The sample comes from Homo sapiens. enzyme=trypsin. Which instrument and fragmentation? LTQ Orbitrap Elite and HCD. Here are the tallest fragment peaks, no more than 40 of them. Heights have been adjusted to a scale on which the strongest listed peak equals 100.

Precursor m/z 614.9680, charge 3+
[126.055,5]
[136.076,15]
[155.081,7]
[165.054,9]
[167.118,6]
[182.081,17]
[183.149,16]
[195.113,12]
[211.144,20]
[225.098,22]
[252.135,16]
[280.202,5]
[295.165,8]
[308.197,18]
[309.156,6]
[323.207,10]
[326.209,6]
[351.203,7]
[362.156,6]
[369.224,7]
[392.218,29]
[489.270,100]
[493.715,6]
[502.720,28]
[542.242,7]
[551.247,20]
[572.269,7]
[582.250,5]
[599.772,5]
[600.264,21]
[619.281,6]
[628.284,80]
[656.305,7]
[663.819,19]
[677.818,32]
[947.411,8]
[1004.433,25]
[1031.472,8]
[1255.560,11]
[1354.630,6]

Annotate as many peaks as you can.
- y1, 182.08
- y2, 295.17
- y3, 392.22
- y4, 489.27
- b2, 225.10
- b3, 362.16
- b5, 600.26
- b8, 947.41
- b9, 1004.43
- b9++, 502.72
- b10++, 551.25
- b11++, 599.77
- b12, 1255.56
- b12++, 628.28
- b13, 1354.63
- b13++, 677.82
- b5-H2O, 582.25
- b9-H2O++, 493.72
- b10-H2O++, 542.24
- b12-H2O++, 619.28
- a5, 572.27
- int. GP, 155.08
- int. PP-CO, 167.12
- int. PL-CO, 183.15
- int. PP, 195.11
- int. PL, 211.14
- int. GPP, 252.14
- int. PPL, 308.20
- int. GPPG, 309.16
- int. PPGV, 351.20
- immonium Y, 136.08

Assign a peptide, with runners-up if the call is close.
SHHTHPSYGPPGVPPLY (prob. 99%)